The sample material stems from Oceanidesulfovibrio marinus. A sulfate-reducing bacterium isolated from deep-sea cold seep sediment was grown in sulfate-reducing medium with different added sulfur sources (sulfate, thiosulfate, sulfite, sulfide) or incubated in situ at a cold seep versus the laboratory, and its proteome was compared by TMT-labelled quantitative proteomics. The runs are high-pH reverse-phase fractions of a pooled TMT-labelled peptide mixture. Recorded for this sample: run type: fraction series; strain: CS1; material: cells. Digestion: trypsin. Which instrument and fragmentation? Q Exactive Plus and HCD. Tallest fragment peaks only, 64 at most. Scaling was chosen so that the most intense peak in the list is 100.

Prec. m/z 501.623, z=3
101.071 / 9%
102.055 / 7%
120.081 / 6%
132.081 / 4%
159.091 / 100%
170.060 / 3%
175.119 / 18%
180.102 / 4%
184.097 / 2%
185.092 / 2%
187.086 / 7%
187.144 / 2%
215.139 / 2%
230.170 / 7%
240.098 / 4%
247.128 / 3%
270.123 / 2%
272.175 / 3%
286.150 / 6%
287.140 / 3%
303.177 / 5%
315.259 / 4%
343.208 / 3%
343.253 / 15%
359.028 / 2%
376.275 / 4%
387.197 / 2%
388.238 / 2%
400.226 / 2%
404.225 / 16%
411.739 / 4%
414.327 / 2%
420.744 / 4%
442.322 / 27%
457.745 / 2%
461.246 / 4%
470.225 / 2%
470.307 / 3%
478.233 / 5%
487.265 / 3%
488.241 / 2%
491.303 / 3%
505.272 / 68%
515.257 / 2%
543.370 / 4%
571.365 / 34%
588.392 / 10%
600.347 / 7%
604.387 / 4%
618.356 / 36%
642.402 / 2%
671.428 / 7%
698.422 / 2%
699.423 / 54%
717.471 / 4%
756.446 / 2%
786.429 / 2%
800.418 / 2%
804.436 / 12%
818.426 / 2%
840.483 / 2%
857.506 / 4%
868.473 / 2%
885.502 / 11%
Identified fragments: 101.07 (imm. Q) | 102.06 (imm. E) | 159.09 (imm. W) | 175.12 (y1) | 187.14 (internal LT-CO) | 215.14 (internal LT) | 230.17 (tag ion) | 286.15 (y2-NH3) | 303.18 (y2) | 315.26 (a1) | 343.25 (b1) | 387.20 (y3-NH3) | 404.23 (y3) | 414.33 (a2) | 442.32 (b2) | 457.75 (y7-H2O 2+) | 487.27 (y4-H2O) | 488.24 (y4-NH3) | 505.27 (y4) | 543.37 (a3) | 571.37 (b3) | 600.35 (y5-H2O) | 618.36 (y5) | 671.43 (a4) | 699.42 (b4) | 786.43 (y6-H2O) | 804.44 (y6) | 857.51 (a5) | 868.47 (b5-NH3) | 885.50 (b5)
Assignment: (+229.16)-LVEQWLTTQR
Match probability: 0.99
Formula: C65[13C]4H112N17[15N]O19 | Monoisotopic mass: 1501.8456 Da | Explained intensity: 81% | Bonds covered: 9 of 9 | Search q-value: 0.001 | Protein: Alpha-1,4 glucan phosphorylase (DQK91_00720, A0A6P1ZKK9) | Location: 72-81 | Order taken from the database: none